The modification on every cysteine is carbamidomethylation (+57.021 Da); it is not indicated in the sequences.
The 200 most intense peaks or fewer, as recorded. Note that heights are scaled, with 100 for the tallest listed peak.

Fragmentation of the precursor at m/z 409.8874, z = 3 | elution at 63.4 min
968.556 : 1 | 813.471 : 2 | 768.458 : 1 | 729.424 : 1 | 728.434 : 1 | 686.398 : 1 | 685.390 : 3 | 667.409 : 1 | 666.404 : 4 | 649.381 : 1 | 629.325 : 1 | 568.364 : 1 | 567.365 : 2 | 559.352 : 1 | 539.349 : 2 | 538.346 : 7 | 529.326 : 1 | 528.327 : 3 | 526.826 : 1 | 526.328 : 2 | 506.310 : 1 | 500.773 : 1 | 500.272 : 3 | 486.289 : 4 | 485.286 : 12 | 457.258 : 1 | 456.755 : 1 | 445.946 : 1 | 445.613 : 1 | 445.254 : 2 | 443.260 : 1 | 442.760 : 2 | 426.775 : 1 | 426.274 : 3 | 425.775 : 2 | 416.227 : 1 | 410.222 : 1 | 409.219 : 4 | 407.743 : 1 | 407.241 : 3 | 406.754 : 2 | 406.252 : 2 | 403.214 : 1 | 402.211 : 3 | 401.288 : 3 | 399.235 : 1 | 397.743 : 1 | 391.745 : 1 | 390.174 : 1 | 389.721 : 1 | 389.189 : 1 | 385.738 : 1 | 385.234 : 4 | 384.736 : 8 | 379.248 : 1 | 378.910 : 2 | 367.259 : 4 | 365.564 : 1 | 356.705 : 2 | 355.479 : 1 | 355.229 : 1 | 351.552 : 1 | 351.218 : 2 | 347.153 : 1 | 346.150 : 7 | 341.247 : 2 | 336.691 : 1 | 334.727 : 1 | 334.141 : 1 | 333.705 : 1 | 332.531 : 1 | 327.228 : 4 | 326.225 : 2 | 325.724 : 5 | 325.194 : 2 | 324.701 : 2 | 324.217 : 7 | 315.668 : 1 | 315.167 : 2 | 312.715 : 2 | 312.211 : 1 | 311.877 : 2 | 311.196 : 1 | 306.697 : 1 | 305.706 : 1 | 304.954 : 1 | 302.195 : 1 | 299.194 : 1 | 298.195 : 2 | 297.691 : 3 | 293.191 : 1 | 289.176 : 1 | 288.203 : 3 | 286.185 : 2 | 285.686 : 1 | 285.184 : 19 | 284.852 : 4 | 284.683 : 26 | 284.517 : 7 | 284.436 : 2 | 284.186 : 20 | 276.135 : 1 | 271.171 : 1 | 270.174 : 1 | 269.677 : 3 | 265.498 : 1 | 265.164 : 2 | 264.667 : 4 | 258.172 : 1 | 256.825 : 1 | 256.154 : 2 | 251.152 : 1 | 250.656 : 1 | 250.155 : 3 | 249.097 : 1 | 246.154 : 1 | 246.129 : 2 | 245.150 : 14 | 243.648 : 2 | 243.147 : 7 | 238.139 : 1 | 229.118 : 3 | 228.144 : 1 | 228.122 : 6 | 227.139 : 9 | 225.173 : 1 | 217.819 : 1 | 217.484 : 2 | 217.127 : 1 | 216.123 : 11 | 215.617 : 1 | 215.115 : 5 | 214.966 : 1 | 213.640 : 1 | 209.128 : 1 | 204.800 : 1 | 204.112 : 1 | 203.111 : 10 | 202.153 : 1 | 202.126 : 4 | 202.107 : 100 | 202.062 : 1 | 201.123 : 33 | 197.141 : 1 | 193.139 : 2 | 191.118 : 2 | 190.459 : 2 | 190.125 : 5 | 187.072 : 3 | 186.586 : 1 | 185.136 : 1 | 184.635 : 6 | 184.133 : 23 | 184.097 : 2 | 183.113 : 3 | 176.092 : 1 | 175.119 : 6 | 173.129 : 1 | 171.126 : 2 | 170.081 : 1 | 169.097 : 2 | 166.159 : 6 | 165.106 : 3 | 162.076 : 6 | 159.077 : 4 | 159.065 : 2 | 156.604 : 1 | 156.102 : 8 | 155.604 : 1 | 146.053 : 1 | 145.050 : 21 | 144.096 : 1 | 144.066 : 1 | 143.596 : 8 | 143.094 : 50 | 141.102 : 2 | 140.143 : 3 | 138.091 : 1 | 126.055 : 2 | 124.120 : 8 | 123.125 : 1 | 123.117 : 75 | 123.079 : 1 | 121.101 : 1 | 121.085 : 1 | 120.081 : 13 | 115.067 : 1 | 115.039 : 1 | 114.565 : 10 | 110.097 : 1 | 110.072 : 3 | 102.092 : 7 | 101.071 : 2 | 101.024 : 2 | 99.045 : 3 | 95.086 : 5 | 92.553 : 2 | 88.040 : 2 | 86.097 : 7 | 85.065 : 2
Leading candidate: DLDAFQHIIR, probability 0.90
From protein: ATP synthase O subunit, mitochondrial (Esi_0136_0068, D7FJT6); Protein positions: 153-162; Taxon: Ectocarpus siliculosus; Precursor neutral mass: 1226.640 Da
Fragment ions: 201.12 is a2, 120.08 is F immonium, 86.10 is L/I immonium, 538.35 is y4, 175.12 is y1, 202.13 is a2 isotope, 666.40 is y5, 288.20 is y2, 401.29 is y3, 500.27 is y8^2+, 407.24 is y6^2+, 269.68 is y4^2+, 229.12 is b2, 110.07 is H immonium, 325.19 is y5-NH3^2+, 539.35 is y4 isotope, 442.76 is y7^2+, 101.07 is Q immonium, 88.04 is a1, 813.47 is y6, 500.77 is y8^2+ isotope, 407.74 is y6^2+ isotope, 649.38 is y5-NH3, 667.41 is y5 isotope, 443.26 is y7^2+ isotope, 121.09 is F immonium isotope, 333.71 is y5^2+

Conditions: The sample analysed here came from Ectocarpus siliculosus. Sample details: strain: Ec32; material: histones from isolated nuclei; extract: acid-extracted histones, SDS-PAGE gel band, protease digest. enzyme=trypsin. Acquisition details: instrument Q Exactive HF-X, fragmentation HCD.